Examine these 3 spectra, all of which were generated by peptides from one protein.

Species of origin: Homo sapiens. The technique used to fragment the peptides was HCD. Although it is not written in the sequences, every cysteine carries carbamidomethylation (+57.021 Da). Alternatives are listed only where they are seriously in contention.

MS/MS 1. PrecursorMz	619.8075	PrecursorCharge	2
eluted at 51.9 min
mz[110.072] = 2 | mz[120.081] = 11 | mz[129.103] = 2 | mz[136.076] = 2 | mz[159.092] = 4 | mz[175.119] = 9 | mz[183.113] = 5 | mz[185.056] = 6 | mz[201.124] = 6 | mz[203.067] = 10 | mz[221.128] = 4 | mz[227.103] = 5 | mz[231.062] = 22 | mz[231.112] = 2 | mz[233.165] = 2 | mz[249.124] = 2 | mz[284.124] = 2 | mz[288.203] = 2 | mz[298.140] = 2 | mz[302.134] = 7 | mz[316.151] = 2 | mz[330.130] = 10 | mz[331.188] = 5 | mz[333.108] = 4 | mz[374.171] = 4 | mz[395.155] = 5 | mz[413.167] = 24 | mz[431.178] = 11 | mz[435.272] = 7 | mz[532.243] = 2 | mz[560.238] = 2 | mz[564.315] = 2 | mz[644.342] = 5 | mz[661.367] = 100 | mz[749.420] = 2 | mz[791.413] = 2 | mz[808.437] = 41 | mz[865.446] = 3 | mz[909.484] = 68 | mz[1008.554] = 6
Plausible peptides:
- DDVTFPEFLR, 99%
Labelled peaks: 120.081 [Imm-F], 175.119 [y1], 183.113 [internal-VT-18], 201.124 [internal-VT], 203.067 [a2], 221.128 [internal-TF-28], 227.103 [internal-PE], 231.062 [b2], 231.112 [internal-TF-18], 249.124 [internal-TF], 288.203 [y2], 298.140 [internal-DVT-18], 302.134 [a3], 316.151 [internal-DVT], 330.130 [b3], 331.188 [y5^2+], 374.171 [internal-FPE], 413.167 [b4-18], 431.178 [b4], 435.272 [y3], 560.238 [b5-18], 564.315 [y4], 644.342 [y5-17], 661.367 [y5], 791.413 [y6-17], 808.437 [y6], 909.484 [y7], 1008.554 [y8]

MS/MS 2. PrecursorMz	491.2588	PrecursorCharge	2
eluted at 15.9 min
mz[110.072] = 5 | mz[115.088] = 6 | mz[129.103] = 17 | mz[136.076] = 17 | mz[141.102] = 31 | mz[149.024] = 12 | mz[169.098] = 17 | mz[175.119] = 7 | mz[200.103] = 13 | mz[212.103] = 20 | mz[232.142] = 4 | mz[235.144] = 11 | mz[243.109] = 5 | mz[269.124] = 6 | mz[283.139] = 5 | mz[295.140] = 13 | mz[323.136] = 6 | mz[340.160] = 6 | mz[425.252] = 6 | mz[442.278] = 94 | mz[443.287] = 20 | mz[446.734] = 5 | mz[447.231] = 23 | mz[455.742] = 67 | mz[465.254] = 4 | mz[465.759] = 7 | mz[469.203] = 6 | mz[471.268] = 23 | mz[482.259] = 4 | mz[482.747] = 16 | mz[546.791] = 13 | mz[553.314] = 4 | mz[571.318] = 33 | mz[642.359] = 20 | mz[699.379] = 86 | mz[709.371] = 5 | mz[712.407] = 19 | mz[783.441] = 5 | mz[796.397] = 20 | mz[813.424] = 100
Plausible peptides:
- APNGAEPLGR, 99%
Labelled peaks: 141.102 [a2], 169.098 [b2], 175.119 [y1], 212.103 [internal-PN], 232.142 [y2], 243.109 [internal-NGA], 269.124 [internal-PNG], 283.139 [b3], 323.136 [b4-17], 340.160 [b4], 425.252 [y4-17], 442.278 [y4], 446.734 [y9-18^2+], 447.231 [y9-17^2+], 455.742 [y9^2+], 469.203 [internal-PNGAE], 482.259 [p-18^2+], 482.747 [p-17^2+], 553.314 [y5-18], 571.318 [y5], 642.359 [y6], 699.379 [y7], 796.397 [y8-17], 813.424 [y8]

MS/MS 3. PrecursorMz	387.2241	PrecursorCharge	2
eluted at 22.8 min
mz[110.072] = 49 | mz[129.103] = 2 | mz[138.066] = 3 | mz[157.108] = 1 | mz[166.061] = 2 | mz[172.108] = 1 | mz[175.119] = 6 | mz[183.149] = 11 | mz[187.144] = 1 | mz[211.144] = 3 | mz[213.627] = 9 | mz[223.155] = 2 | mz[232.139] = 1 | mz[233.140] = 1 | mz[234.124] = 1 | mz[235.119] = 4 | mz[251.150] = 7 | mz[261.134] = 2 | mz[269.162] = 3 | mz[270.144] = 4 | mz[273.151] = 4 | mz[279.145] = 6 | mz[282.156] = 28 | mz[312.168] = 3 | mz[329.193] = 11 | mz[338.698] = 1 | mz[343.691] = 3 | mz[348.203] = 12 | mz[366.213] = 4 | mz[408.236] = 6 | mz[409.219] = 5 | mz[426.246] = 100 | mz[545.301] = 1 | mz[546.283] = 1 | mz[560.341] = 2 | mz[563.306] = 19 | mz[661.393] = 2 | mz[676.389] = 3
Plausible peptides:
- PLHPPGR, 99%
Labelled peaks: 110.072 [Imm-H], 157.108 [y1-18], 175.119 [y1], 183.149 [a2], 211.144 [b2], 213.627 [y4^2+], 223.155 [internal-LH-28], 232.139 [y2], 235.119 [internal-HP], 251.150 [internal-LH], 282.156 [y5^2+], 312.168 [y3-17], 329.193 [y3], 338.698 [y6^2+], 348.203 [b3], 408.236 [y4-18], 409.219 [y4-17], 426.246 [y4], 546.283 [y5-17], 563.306 [y5], 676.389 [y6]

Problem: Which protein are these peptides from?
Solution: Carbohydrate sulfotransferase 14 (CHST14, Q8NCH0).

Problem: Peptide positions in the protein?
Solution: APNGAEPLGR (11-20), PLHPPGR (72-78), DDVTFPEFLR (256-265).

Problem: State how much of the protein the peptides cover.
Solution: They account for 27 of the protein's 376 residues (7%).